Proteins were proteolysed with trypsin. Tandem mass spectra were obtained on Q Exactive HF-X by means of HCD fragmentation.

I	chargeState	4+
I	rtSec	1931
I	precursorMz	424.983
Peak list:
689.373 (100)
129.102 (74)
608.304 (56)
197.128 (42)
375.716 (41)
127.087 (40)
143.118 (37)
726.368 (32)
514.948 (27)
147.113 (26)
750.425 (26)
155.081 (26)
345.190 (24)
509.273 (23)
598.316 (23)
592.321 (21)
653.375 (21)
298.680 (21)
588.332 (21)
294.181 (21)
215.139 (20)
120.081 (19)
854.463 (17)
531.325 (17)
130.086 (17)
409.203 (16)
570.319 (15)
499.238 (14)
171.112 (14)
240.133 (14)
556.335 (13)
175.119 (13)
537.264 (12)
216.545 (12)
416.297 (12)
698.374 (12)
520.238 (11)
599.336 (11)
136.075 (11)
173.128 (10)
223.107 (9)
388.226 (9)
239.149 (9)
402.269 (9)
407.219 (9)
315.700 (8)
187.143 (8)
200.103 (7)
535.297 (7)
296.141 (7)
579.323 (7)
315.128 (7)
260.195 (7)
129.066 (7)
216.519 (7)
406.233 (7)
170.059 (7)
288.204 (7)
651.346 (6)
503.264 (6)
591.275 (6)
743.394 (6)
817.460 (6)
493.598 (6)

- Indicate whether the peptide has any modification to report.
  Nope.

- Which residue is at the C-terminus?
  Arginine [R].

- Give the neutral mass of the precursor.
  With 1.00728 as the proton mass, (m/z − 1.00728) × 4 = 1695.903 Da.

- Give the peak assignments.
  175.119 y1 +R | 388.226 y4 +GVG | 535.297 y5 +F | 592.321 y6 +G | 689.373 y7 +P | 345.190 y7^2+ | 817.460 y8 +K | 514.948 y15^3+ | 155.081 b2 +GP | 127.087 a2 | 598.316 PRGGMV internal | 120.081 immonium F

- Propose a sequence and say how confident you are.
  1. GPPRGGMVQKPGFGVGR [secure, 99%]

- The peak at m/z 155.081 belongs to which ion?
  Assignment for m/z 155.081: b2, i.e. the first 2 residues (GP), charge 1+.

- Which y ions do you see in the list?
  y1, y4, y5, y6, y7, y8 and y15.

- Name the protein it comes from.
  Ras GTPase-activating protein-binding protein 1 (G3bp1, P97855), residues 442 to 458.